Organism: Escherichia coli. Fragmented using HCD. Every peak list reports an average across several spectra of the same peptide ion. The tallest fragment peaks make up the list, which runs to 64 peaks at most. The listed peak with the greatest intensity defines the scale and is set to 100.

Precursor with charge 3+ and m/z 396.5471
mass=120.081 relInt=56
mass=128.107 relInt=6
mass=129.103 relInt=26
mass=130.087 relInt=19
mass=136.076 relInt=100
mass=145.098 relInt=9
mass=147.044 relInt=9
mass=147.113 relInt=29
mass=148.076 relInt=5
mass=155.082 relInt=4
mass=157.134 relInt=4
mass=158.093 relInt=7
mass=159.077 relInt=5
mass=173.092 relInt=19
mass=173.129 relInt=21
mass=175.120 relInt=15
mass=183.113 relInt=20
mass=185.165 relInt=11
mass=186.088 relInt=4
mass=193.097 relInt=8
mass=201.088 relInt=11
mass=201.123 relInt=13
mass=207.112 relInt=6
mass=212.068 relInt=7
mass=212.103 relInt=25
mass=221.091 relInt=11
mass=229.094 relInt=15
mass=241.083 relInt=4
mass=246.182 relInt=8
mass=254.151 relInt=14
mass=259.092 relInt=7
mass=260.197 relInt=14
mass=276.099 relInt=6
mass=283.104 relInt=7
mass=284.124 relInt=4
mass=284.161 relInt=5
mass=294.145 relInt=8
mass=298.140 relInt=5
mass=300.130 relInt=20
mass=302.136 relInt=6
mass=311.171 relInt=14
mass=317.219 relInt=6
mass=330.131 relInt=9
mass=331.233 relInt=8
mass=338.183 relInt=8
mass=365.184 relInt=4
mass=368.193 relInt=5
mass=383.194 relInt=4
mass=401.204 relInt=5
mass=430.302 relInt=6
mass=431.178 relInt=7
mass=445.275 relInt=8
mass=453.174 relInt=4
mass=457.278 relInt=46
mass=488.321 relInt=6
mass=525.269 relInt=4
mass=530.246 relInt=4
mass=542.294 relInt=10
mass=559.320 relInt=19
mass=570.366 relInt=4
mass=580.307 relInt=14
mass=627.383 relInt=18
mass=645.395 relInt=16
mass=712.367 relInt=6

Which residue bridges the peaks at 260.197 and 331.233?
Gap 71.036: alanine (A), residue mass 71.037.

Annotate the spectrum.
| m/z | ion |
|---|---|
| 147.113 | y1 |
| 260.197 | y2 |
| 331.233 | y3 |
| 445.275 | y4 |
| 559.320 | y5 |
| 201.123 | b2 |
| 401.204 | b4 |
| 530.246 | b5 |
| 129.103 | y1-18 |
| 130.087 | y1-17 |
| 542.294 | y5-17 |
| 183.113 | b2-18 |
| 254.151 | b3-18 |
| 383.194 | b4-18 |
| 173.129 | a2 |
| 284.124 | internal-TAE-18 |
| 300.130 | internal-NNA |
| 302.136 | internal-TAE |
| 330.131 | internal-AEE |
| 431.178 | internal-TAEE |

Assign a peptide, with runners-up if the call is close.
#1 VTAEEVNNALK	0.99

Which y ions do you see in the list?
y1, y2, y3, y4 and y5.

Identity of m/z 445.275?
What appears at m/z 445.275 is y4, namely the last 4 residues (NALK), charge 1+.

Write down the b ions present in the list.
b2, b4 and b5.